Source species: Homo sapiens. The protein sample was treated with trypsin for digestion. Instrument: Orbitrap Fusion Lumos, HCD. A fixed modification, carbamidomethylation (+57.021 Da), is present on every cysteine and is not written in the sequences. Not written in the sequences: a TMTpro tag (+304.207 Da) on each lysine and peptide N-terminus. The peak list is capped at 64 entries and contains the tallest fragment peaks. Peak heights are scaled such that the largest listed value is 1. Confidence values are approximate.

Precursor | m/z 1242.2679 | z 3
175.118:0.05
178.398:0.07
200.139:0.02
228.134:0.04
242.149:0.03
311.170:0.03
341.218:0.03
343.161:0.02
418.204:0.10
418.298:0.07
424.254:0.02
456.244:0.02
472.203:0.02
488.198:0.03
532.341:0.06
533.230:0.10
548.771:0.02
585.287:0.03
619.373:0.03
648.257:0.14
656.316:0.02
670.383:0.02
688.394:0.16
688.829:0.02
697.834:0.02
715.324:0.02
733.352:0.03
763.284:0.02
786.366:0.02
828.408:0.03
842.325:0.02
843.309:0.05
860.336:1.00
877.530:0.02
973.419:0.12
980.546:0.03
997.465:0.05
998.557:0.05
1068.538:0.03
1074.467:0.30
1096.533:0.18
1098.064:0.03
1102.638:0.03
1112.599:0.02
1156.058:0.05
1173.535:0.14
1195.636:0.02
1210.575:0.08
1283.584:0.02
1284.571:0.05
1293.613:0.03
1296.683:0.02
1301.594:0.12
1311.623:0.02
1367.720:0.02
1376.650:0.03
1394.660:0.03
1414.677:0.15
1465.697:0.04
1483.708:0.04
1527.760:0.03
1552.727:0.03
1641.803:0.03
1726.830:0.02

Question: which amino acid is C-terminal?
Arginine, R.

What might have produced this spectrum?
INSS[Phospho]PNVNTTASGVEDLNIIQVTIPDDDNER, 98%

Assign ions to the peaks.
860.336: y7, 1074.467: y9, 1096.533: b7, 688.394: b4-H3PO4, 1414.677: y12, 1173.535: y10, 648.257: y5, 973.419: y8, 1301.594: y11, 418.204: y3, 533.230: y4, 1210.575: b8, 418.298: b1, 532.341: b2, 1284.571: y11-NH3, 997.465: b6, 843.309: y7-NH3, 175.118: y1, 998.557: b7-H3PO4, 1483.708: b11, 228.134: int. LN, 1465.697: b11-H2O, 1068.538: a7, 1293.613: b9-H2O, 1641.803: y14, 311.170: int. PNV, 1394.660: b10-H2O, 242.149: int. IQ, 341.218: int. LNI, 619.373: b3, 1527.760: y13, 1552.727: b12-H2O, 786.366: b4, 1283.584: y11-H2O, 763.284: y6, 200.139: int. LN-CO, 842.325: y7-H2O, 1311.623: b9, 1112.599: b8-H3PO4, 1726.830: b14, 456.244: int. DLNI, 343.161: int. DLN, 472.203: int. EDLN